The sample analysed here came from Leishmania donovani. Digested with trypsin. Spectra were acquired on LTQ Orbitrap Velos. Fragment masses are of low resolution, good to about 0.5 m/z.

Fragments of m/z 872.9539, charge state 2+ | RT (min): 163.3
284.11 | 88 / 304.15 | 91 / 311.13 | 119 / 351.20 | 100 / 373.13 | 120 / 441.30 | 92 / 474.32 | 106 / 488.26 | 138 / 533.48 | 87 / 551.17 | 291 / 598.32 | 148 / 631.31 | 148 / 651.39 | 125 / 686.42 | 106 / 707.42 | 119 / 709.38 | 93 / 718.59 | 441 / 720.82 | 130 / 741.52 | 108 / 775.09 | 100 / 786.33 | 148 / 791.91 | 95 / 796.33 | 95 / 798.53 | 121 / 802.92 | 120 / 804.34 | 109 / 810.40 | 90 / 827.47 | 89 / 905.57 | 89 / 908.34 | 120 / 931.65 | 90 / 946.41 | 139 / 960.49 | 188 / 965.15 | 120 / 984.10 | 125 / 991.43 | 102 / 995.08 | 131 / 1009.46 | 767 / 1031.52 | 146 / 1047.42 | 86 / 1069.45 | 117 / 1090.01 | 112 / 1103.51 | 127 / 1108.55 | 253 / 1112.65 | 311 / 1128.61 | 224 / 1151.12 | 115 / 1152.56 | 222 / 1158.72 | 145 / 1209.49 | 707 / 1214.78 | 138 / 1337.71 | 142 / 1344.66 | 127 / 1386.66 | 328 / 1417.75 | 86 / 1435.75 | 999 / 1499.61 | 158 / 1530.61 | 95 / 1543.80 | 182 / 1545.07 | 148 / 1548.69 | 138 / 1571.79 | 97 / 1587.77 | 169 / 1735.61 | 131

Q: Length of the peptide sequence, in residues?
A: Residues: 15.

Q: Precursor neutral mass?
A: Multiplying (m/z − 1.00728) by 2 gives a neutral mass of 1743.893 Da.

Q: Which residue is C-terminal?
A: That is lysine (K).

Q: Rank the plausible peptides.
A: VPLPETVTC[+57.0215]MEELVK
Certainty: 99%

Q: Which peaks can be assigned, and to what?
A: y4 (488.26) | y12++ (718.59) | y13++ (775.09) | y7 (908.34) | y8-H2O (991.43) | y8 (1009.46) | y9 (1108.55) | b10 (1128.61) | y10 (1209.49) | b12 (1386.66) | y12-H2O (1417.75) | y12 (1435.75) | b13 (1499.61) | y13 (1548.69)

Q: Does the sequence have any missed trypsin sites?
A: None.

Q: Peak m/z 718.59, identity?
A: mz=718.59; ion=y12++; description=the last 12 residues (PETVTCMEELVK), charge 2+

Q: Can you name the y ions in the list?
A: y4, y7, y8, y9, y10, y12 and y13.